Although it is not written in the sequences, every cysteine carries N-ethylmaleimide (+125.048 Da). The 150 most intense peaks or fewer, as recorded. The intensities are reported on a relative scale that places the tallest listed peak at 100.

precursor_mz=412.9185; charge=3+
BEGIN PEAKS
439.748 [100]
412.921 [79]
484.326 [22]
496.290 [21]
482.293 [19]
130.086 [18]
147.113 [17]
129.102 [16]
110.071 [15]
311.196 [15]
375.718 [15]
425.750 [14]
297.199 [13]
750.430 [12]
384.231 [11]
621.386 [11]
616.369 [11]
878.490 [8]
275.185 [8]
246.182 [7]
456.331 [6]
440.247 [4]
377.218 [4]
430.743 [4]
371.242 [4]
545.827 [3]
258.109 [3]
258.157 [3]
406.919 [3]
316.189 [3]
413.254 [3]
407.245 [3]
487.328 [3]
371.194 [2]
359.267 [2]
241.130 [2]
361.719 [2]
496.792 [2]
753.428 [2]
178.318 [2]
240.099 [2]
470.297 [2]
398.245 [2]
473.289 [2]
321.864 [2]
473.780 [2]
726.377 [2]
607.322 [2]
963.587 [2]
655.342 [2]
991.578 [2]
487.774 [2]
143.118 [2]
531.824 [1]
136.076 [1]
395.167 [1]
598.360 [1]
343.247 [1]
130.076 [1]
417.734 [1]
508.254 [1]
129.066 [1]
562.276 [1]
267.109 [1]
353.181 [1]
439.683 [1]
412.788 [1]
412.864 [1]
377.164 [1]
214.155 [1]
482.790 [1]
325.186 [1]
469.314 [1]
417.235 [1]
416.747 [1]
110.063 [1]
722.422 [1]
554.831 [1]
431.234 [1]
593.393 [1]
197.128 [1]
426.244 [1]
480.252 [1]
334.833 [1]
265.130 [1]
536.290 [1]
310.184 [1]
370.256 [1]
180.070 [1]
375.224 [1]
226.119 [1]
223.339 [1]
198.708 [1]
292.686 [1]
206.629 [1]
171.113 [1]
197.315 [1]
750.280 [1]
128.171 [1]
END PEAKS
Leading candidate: TRLLHEQLVK
Reliability: 50%
Could also be: TRLLHEQIVK, probability 50%
Peak identities for the first candidate: 439.75 [b7 2+], 412.92 [p 3+], 484.33 [b4], 496.29 [b8 2+], 130.09 [y1-NH3], 147.11 [y1], 129.10 [y1-H2O], 110.07 [immonium H], 311.20 [b5 2+], 375.72 [b6 2+], 750.43 [b6], 621.39 [b5], 616.37 [y5], 878.49 [b7], 246.18 [y2], 456.33 [a4], 440.25 [b7 2+ 13C], 377.22 [y6 2+], 430.74 [b7-H2O 2+], 371.24 [b3], 545.83 [b9 2+], 258.11 [internal-EQ], 258.16 [b2], 406.92 [p-H2O 3+], 413.25 [p 3+ 13C], 407.25 [p-NH3 3+], 487.33 [y4], 371.19 [internal-EQL], 359.27 [y3], 241.13 [b2-NH3], 496.79 [b8 2+ 13C], 753.43 [y6], 240.10 [internal-EQ-H2O], 470.30 [y4-NH3], 991.58 [b8], 487.77 [b8-NH3 2+], 395.17 [internal-HEQ], 598.36 [y5-H2O], 343.25 [a3], 508.25 [internal-LHEQ], 267.11 [internal-HE], 353.18 [internal-EQL-H2O], 469.31 [y4-H2O], 431.23 [b7-NH3 2+], 593.39 [a5]

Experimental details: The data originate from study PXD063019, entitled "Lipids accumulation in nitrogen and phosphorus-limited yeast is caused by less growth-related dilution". Species in the dataset: Yarrowia lipolytica and Rhodotorula toruloides. Recorded for this sample: strain: IFO0880; material: cells; method: label-free data-dependent acquisition, Orbitrap Fusion Lumos. Peptides were produced with trypsin as the protease. Fragmentation = HCD.